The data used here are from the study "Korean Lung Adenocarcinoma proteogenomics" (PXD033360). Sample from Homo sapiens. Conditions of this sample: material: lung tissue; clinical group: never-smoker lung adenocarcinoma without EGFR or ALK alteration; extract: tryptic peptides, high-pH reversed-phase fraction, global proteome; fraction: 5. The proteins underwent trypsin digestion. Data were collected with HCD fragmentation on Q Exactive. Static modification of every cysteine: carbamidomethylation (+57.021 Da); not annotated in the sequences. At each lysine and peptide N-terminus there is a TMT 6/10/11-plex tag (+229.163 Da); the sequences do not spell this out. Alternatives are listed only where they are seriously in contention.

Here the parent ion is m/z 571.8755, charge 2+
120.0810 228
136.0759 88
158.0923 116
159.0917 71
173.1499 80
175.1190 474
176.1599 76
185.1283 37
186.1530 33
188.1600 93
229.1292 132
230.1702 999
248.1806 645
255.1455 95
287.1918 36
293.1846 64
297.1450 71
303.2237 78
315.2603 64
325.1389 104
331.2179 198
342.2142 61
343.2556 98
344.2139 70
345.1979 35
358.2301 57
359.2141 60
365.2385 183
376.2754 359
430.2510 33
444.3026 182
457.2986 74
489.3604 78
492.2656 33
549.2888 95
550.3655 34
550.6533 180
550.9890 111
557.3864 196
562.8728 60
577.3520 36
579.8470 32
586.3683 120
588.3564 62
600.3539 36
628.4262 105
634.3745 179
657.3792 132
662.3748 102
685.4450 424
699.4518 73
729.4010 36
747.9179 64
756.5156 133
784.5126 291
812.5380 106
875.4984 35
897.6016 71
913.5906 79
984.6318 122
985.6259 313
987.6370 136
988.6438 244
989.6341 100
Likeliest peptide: TLLAGVIAR, probability 99%
Modified residues: only the fixed ones | Molecular formula: C49[13C]4H96N13[15N]O13 | Error: -1.9 ppm | Cleavages seen: 8 of 8 | From protein: Peroxisomal ATPase PEX1 (PEX1, O43933)
Annotation: 230.1702 is tag ion; 175.1190 is y1+; 685.4450 is b5+; 784.5126 is b6+; 331.2179 is b1+; 557.3864 is b3+; 444.3026 is b2+; 756.5156 is a6+; 229.1292 is y2-NH3+; 586.3683 is y6+; 158.0923 is y1-NH3+; 812.5380 is y8+; 628.4262 is b4+; 303.2237 is a1+; 699.4518 is y7+; 897.6016 is b7+; 342.2142 is y3-NH3+; 562.8728 is precursor-H2O++